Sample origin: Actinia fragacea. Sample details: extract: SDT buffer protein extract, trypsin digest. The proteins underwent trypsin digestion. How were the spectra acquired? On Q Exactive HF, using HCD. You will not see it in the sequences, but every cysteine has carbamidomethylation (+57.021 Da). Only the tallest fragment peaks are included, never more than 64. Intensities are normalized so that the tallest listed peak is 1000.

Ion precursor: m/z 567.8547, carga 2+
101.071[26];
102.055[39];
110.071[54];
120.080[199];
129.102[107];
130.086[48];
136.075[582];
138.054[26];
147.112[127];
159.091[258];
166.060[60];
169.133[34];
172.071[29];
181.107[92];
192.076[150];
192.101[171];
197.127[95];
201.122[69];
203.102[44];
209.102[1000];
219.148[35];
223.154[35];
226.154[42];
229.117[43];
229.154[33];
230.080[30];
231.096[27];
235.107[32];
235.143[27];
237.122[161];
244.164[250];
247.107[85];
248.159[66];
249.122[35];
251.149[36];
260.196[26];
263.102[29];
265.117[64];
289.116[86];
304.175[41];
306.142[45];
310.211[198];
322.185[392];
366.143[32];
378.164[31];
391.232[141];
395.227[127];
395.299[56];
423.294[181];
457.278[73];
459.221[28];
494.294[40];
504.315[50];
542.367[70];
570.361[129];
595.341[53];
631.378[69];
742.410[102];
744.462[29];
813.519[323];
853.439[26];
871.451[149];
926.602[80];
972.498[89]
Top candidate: AHIPVIIFPK
Match confidence: confident, 99%
Competing matches: nothing close
Share of listed intensity explained: 53%; Protein: Uncharacterized protein LOC116306811 (LOC116306811, A0A6P8J433); Precursor neutral mass: 1133.695 Da; Specificity: one end was not made by the enzyme; Residues whose order the peaks leave open: A1-H2, P4-I6
Fragment matches: 110.071 is imm H, 120.080 is imm F, 129.102 is y1-H2O, 130.086 is y1-NH3, 147.112 is y1, 169.133 is int PV-CO, 181.107 is a2, 197.127 is int PV, 209.102 is b2, 223.154 is int HI-CO, 226.154 is y2-H2O, 244.164 is y2, 251.149 is int HI, 304.175 is b3-H2O, 310.211 is int IPV, 322.185 is b3, 391.232 is y3, 423.294 is int IPVI, 504.315 is y4, 570.361 is int PVIIF, 813.519 is y7, 926.602 is y8